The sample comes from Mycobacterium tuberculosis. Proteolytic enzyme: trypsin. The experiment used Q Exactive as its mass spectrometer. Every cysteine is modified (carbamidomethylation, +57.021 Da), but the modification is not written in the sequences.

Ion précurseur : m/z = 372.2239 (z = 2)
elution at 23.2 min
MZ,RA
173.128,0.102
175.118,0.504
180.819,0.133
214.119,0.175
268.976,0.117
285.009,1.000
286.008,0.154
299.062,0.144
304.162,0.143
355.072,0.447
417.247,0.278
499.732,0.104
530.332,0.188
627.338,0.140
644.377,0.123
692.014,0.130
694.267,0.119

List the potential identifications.
  VGGLLER, high

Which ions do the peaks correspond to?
{"y1+": 175.118, "b3+": 214.119, "y2+": 304.162, "y3+": 417.247, "y4+": 530.332, "y6+": 644.377}

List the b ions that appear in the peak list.
b3.

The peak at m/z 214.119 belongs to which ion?
It is b3+ at m/z 214.119: the first 3 residues (VGG), charge 1+.

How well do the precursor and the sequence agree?
Using the theoretical m/z of 372.2241, one obtains an error of -0.7 ppm.

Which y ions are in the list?
y1, y2, y3, y4 and y6.